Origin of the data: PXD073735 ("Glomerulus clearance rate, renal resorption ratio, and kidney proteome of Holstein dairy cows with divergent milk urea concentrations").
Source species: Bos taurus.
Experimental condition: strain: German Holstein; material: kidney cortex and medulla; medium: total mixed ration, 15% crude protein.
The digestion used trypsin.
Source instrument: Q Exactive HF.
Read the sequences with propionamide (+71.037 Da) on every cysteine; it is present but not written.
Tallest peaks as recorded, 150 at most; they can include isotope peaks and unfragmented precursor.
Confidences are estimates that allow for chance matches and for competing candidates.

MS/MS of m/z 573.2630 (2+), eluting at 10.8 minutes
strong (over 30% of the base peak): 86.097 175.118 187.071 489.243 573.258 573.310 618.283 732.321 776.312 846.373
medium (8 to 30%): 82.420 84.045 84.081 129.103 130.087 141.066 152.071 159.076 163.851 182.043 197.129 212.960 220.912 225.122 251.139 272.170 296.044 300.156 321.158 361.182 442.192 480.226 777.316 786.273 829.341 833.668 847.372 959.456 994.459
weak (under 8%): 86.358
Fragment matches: 175.12 y1, 361.18 y3, 489.24 y4, 618.28 y5, 732.32 y6, 846.37 y7, 959.46 y8, 480.23 y8(2+), 187.07 b2, 300.16 b3, 829.34 y7-NH3, 159.08 a2, 573.26 prec(2+), 84.05 imm. E-H2O, 86.10 imm. L/I, 847.37 y7 13C
Putative peptide: GELNNEQGER
Confidence in the match: 99%
Other possibilities: none in contention
Elemental formula: C44H72N16O20; Precursor mass error: +0.5 ppm; Share of listed intensity explained: 59%; From protein: Sodium/potassium-transporting ATPase subunit beta (ATP1B1, G3MWR4); Protein's organism: Bos taurus; Precursor neutral mass: 1144.511 Da; Order not shown by the fragments: G1-E2, G8-E9